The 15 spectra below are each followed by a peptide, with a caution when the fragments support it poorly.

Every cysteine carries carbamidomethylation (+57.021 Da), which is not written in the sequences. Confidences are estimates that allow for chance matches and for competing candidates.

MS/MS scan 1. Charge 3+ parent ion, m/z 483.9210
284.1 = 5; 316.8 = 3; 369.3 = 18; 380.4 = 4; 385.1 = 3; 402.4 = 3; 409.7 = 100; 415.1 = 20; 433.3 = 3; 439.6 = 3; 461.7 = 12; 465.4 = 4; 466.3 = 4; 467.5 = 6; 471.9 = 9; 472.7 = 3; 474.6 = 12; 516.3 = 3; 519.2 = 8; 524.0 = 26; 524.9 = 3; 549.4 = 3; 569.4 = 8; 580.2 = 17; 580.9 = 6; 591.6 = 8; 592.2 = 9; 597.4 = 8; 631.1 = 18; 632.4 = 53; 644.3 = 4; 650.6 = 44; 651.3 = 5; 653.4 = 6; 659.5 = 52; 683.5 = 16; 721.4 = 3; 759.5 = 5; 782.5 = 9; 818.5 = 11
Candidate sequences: {"KNEFIPGDFNLR": "75%", "other": "25%"}
Measured neutral mass: 1448.741 Da
Matched peaks:
mz,ion
402.4,y(3)
549.4,y(4)
721.4,y(6)
818.5,y(7)
409.7,y(7)++
519.2,b(4)
632.4,b(5)
316.8,b(5)++

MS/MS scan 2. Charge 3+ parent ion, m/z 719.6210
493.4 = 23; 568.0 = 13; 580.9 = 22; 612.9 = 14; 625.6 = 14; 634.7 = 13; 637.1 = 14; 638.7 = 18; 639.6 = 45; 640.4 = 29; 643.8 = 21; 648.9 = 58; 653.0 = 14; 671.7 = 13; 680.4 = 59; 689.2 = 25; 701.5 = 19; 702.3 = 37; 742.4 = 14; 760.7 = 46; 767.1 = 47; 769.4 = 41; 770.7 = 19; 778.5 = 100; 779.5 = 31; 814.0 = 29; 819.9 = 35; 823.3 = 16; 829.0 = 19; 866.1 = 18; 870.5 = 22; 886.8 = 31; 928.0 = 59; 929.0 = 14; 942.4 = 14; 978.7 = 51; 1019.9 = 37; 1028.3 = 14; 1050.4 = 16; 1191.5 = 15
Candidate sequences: none found
Measured neutral mass: 2155.841 Da

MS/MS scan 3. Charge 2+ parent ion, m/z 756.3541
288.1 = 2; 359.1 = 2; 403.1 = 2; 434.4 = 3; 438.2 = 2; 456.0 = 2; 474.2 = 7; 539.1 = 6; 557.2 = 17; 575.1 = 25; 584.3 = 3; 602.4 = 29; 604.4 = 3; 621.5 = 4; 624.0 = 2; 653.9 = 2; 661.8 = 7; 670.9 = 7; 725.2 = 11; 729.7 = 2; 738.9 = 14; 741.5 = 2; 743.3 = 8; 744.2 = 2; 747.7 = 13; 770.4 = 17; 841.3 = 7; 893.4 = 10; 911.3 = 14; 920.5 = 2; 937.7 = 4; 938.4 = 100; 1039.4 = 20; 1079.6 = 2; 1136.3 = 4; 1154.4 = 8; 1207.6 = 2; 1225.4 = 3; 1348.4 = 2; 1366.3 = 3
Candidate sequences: unassigned
Measured neutral mass: 1510.694 Da

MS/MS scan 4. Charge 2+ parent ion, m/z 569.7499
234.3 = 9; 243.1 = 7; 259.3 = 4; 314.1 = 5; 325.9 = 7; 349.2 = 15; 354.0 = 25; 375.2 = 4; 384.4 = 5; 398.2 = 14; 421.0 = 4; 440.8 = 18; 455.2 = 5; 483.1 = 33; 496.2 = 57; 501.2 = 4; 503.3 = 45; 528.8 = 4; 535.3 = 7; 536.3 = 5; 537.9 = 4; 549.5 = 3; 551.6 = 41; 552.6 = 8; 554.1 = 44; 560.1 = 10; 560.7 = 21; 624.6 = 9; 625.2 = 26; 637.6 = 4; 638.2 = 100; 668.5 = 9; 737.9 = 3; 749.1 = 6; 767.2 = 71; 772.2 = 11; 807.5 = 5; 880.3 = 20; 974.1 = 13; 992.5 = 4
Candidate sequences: {"EEIEAAM(+15.99)DSK": "98%"}
Source protein: Os05g0181901 protein (Os05g0181901, B9FI83)
Measured neutral mass: 1137.485 Da
Matched peaks:
mz,ion
234.3,y(2)
349.2,y(3)
496.2,y(4)
638.2,y(6)
767.2,y(7)
384.4,y(7)++
880.3,y(8)
440.8,y(8)++
259.3,b(2)
501.2,b(4)
375.2,y(7)-H2O++
354.0,b(3)-H2O
483.1,b(4)-H2O
625.2,b(6)-H2O
772.2,b(7)-H2O
560.7,p-H2O++

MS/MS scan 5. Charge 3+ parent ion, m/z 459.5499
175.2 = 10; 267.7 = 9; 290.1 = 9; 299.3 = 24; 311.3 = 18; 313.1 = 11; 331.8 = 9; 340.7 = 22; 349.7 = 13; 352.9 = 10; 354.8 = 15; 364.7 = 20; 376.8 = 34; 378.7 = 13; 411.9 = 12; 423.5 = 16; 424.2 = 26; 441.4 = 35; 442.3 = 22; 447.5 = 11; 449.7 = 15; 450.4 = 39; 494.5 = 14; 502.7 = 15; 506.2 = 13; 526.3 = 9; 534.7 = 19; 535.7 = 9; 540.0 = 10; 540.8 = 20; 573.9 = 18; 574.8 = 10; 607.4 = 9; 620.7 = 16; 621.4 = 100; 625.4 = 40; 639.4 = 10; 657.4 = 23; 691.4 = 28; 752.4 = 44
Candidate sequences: {"VTHSSLMDETEK": "85%", "other": "15%"}
Measured neutral mass: 1375.628 Da
Matched peaks:
mz,ion
506.2,y(4)
621.4,y(5)
311.3,y(5)++
752.4,y(6)
376.8,y(6)++
639.4,y(11)++
625.4,b(6)
313.1,b(6)++
378.7,b(7)++

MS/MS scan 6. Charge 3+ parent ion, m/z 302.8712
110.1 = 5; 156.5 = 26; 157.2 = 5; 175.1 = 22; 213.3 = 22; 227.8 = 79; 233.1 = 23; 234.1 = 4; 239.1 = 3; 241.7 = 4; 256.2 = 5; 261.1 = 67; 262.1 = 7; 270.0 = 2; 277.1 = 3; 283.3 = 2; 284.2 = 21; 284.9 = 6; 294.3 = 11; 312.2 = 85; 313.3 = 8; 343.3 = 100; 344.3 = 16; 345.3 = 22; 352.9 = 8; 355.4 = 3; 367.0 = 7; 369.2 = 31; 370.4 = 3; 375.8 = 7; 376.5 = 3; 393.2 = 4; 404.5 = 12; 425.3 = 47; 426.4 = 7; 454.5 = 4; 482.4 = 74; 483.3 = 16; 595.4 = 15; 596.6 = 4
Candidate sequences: {"VRLLLHR": "90%"}
Measured neutral mass: 905.592 Da
Matched peaks:
mz,ion
175.1,y(1)
312.2,y(2)
156.5,y(2)++
425.3,y(3)
213.3,y(3)++
404.5,y(6)++
256.2,b(2)
369.2,b(3)
482.4,b(4)
241.7,b(4)++
595.4,b(5)
367.0,b(6)++
294.3,y(2)-H2O
233.1,b(4)-NH3++ or b(4)-H2O++
110.1,Imm-H
370.4,b(3) iso1
426.4,y(3) iso1
483.3,b(4) iso1
596.6,b(5) iso1

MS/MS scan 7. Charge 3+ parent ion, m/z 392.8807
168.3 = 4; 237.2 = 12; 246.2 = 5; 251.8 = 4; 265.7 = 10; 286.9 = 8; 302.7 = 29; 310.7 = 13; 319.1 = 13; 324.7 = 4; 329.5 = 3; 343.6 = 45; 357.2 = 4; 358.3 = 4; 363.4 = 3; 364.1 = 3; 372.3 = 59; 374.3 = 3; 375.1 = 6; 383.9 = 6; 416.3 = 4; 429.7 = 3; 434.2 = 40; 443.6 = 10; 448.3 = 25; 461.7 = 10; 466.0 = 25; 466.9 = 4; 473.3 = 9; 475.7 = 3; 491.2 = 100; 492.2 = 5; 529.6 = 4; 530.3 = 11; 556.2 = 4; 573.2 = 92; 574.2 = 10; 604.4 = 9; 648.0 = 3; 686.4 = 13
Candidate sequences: {"RFTPALGDSGR": "95%"}
Measured neutral mass: 1175.620 Da
Matched peaks:
mz,ion
319.1,y(3)
434.2,y(4)
491.2,y(5)
246.2,y(5)++
604.4,y(6)
302.7,y(6)++
251.8,b(4)++
573.2,b(5)
686.4,b(6)
343.6,b(6)++
372.3,b(7)++
429.7,b(8)++
473.3,b(9)++
416.3,y(4)-H2O
237.2,y(5)-H2O++
492.2,y(5) iso1
574.2,b(5) iso1

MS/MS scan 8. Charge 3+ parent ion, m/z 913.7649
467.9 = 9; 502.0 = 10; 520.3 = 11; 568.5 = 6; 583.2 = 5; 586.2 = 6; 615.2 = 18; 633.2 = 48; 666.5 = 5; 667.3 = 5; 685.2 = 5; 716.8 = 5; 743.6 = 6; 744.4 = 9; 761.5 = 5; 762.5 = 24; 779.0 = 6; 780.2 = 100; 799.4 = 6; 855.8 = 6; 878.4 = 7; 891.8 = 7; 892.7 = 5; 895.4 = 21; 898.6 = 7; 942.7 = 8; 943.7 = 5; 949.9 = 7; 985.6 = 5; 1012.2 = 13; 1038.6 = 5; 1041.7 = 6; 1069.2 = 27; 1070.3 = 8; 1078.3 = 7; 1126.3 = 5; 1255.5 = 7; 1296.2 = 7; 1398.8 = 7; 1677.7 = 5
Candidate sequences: none found
Measured neutral mass: 2738.273 Da

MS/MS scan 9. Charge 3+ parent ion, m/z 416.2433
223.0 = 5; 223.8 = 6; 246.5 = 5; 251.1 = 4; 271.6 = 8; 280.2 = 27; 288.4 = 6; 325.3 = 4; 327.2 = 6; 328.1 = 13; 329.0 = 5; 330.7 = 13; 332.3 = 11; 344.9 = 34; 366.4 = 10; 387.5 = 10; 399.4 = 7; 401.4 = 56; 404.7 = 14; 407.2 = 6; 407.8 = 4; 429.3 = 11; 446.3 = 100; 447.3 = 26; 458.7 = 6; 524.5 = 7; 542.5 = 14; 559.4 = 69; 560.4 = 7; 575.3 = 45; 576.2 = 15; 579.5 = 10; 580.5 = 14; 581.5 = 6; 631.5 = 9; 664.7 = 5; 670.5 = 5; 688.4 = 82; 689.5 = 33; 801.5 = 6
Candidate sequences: {"KGIEFLINANK": "80%", "other": "20%"}
Measured neutral mass: 1245.708 Da
Matched peaks:
mz,ion
332.3,y(3)
446.3,y(4)
223.8,y(4)++
559.4,y(5)
280.2,y(5)++
575.3,b(5)
288.4,b(5)++
688.4,b(6)
344.9,b(6)++
801.5,b(7)
401.4,b(7)++
429.3,y(4)-NH3
670.5,b(6)-H2O
447.3,y(4) iso1
560.4,y(5) iso1
576.2,b(5) iso1
689.5,b(6) iso1

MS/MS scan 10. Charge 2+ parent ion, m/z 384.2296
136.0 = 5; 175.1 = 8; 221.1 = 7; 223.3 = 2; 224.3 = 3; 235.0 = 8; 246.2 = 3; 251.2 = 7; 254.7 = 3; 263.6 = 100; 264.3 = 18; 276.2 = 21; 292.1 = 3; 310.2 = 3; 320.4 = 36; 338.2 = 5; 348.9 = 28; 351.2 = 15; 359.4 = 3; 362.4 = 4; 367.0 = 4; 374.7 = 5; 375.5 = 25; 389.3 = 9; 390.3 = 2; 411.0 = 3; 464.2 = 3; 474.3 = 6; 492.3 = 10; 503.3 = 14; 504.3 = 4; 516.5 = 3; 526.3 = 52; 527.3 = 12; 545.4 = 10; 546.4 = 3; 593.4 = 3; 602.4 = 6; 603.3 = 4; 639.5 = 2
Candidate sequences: {"AGIHLTR": "95%"}
Measured neutral mass: 766.445 Da
Matched peaks:
mz,ion
175.1,y(1)
276.2,y(2)
389.3,y(3)
526.3,y(4)
263.6,y(4)++
639.5,y(5)
320.4,y(5)++
348.9,y(6)++
492.3,b(5)
593.4,b(6)
224.3,b(3)-H2O
474.3,b(5)-H2O
351.2,a(4)
375.5,p-H2O++
390.3,y(3) iso1
527.3,y(4) iso1

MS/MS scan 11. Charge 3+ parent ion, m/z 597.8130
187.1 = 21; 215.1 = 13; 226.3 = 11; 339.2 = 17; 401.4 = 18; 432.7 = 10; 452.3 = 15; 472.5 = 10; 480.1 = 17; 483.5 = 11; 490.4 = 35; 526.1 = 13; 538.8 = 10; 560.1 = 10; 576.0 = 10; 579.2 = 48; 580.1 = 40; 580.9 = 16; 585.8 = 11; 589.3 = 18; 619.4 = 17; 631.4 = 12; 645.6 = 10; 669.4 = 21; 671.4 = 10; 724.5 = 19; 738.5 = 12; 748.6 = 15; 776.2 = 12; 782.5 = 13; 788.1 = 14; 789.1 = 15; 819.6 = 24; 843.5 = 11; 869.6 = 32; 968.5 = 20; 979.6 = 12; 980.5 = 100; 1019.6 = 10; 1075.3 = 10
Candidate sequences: no confident match
Measured neutral mass: 1790.417 Da

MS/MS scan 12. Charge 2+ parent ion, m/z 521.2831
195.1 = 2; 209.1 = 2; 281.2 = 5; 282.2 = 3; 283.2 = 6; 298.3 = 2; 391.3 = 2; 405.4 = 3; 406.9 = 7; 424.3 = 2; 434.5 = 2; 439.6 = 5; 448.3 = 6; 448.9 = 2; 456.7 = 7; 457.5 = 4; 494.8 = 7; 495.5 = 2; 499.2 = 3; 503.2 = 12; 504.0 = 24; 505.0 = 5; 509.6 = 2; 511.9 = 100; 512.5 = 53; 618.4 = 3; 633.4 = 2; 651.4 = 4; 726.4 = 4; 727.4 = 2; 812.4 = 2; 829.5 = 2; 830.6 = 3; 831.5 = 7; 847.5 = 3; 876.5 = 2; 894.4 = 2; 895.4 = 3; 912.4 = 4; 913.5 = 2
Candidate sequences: unassigned
Measured neutral mass: 1040.552 Da

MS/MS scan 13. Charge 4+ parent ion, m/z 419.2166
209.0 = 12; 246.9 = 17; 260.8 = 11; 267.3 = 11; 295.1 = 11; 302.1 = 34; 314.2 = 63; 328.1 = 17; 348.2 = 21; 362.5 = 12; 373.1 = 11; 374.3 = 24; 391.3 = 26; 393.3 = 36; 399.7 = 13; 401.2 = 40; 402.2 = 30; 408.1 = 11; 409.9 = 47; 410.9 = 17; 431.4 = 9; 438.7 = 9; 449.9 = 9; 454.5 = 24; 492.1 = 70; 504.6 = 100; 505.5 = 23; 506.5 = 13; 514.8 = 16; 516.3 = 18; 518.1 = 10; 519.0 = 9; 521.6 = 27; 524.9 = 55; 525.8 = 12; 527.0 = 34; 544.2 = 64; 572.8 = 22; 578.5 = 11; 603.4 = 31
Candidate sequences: no confident match
Measured neutral mass: 1672.837 Da

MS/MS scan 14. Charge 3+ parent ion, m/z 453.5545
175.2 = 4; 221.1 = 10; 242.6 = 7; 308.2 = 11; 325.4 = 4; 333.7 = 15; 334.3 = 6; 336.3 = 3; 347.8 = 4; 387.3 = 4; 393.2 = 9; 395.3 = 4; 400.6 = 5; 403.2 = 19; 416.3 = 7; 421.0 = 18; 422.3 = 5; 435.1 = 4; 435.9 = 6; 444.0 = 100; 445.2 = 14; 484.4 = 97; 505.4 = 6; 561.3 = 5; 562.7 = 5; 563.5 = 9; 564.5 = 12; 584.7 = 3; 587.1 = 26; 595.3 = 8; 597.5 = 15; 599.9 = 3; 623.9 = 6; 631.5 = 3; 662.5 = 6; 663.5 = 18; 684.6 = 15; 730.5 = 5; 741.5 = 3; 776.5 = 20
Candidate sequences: unassigned
Measured neutral mass: 1357.642 Da

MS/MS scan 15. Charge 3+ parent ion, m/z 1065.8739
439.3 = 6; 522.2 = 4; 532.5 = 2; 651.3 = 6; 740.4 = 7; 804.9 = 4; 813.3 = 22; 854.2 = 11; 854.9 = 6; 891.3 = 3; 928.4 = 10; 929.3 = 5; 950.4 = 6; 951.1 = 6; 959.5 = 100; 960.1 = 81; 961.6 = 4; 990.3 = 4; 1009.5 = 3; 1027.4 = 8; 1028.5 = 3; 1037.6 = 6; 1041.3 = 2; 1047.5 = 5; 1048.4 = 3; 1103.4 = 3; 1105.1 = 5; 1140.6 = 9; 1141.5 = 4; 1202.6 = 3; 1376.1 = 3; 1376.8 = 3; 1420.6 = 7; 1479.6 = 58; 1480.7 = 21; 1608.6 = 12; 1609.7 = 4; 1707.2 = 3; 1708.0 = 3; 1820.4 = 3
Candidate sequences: none found
Measured neutral mass: 3194.600 Da

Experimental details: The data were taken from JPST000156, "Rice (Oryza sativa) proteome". organism=Oryza sativa. The protease used was trypsin. MS instrument: LTQ Orbitrap. Fragment masses are of low resolution, good to about 0.5 m/z.